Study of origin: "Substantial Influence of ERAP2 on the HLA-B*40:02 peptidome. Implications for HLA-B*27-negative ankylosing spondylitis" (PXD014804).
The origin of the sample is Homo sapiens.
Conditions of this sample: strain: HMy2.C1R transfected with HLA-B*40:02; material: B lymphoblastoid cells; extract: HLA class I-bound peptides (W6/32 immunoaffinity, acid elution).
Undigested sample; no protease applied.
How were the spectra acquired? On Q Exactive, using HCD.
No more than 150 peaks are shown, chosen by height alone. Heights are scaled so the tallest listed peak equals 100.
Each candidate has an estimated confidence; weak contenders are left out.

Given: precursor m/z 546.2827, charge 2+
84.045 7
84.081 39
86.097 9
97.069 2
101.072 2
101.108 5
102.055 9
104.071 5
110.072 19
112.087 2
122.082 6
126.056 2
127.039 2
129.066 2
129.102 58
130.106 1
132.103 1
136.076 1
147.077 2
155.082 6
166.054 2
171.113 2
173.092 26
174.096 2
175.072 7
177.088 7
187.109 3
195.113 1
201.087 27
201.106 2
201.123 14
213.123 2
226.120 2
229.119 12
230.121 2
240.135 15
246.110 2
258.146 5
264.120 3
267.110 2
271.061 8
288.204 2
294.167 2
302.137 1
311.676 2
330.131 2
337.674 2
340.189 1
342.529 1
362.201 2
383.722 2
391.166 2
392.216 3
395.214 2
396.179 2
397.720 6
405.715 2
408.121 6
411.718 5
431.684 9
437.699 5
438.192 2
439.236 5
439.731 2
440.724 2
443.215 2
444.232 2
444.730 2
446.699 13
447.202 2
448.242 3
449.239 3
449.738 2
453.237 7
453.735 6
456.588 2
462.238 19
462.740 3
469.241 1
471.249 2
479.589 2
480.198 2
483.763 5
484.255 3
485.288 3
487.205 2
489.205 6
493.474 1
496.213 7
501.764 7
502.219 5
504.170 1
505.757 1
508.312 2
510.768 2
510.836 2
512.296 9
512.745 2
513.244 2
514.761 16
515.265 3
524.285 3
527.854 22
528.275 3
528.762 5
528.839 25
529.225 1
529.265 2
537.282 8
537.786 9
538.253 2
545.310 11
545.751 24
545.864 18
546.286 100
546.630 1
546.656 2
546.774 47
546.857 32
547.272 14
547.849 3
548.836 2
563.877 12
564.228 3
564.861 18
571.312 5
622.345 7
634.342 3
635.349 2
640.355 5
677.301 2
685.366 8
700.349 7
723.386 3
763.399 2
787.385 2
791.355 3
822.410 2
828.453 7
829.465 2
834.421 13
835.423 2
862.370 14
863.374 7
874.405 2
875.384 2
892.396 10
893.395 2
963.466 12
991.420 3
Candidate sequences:
1) KEAELEKSSA, 99%
Monoisotopic mass: 1090.5506 Da
Error: +0.2 ppm
Backbone bonds with an ion: 8 of 9
From protein: Hyaluronan mediated motility receptor (HMMR, O75330)
Species: Homo sapiens
Measured neutral mass: 1090.551 Da
Fragment assignments: y2 (177.088); y3 (264.120); y4 (392.216); y6 (634.342); y8 (834.421); y9 (963.466); b2 (258.146); b5 (571.312); b6 (700.349); b7 (828.453); b9 2+ (501.764); y3-H2O (246.110); b2-H2O (240.135); b8-H2O 2+ (449.239); a1 (101.108); prec-H2O 2+ (537.282); prec 2+ (546.286); E-H2O immonium (84.045); K-NH3 immonium (84.081); L/I immonium (86.097); E immonium (102.055); b8-H2O 2+ M+1 (449.738); prec-H2O 2+ M+1 (537.786); y6 M+1 (635.349); y8 M+1 (835.423)